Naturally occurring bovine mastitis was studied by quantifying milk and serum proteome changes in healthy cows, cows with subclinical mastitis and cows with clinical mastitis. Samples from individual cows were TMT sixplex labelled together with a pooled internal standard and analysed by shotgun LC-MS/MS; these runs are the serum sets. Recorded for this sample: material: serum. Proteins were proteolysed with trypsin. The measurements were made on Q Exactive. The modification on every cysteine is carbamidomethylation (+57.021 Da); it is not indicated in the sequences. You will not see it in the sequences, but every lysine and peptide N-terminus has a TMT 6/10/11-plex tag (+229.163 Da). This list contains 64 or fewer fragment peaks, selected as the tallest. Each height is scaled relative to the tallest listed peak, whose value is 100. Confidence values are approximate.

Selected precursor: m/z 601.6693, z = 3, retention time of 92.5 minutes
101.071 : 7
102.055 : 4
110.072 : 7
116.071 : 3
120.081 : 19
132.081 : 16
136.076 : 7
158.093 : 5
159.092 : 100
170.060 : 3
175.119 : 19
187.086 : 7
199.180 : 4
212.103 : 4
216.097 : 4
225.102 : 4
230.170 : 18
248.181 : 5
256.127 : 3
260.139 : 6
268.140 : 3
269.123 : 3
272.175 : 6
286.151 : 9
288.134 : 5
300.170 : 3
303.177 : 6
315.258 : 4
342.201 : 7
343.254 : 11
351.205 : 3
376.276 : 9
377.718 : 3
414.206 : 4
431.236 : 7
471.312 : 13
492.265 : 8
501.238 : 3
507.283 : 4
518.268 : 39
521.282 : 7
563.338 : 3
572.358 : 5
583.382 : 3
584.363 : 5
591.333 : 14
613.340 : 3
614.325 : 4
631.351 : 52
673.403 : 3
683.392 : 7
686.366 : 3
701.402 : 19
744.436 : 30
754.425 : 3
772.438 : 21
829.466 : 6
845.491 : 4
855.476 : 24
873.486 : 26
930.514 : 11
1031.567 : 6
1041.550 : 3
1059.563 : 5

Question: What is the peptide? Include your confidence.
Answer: {"LQETATWLLSQQR": "99%"}

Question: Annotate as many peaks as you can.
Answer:
y1	175.119
y2	303.177
y3	431.236
y4	518.268
y5	631.351
y6	744.436
y7	930.514
y8	1031.567
b1	343.254
b2	471.312
b4	701.402
b5	772.438
b6	873.486
b7	1059.563
y1-NH3	158.093
y2-NH3	286.151
y3-NH3	414.206
y4-NH3	501.238
y5-H2O	613.340
y5-NH3	614.325
y8-H2O^2+	507.283
b4-H2O	683.392
b5-H2O	754.425
b6-H2O	855.476
b7-H2O	1041.550
a1	315.258
a3	572.358
a4	673.403
a6	845.491
int SQ	216.097
int TW-CO	260.139
int WL-CO	272.175
int TW	288.134
int WL	300.170
Imm-Q	101.071
Imm-E	102.055
Imm-W	159.092
whole tag	230.170

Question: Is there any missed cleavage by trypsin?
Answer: Zero.

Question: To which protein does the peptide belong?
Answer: Complement C4 (C4, P01030), residues 1098 to 1110 (not unique: other genes encoding it, 1).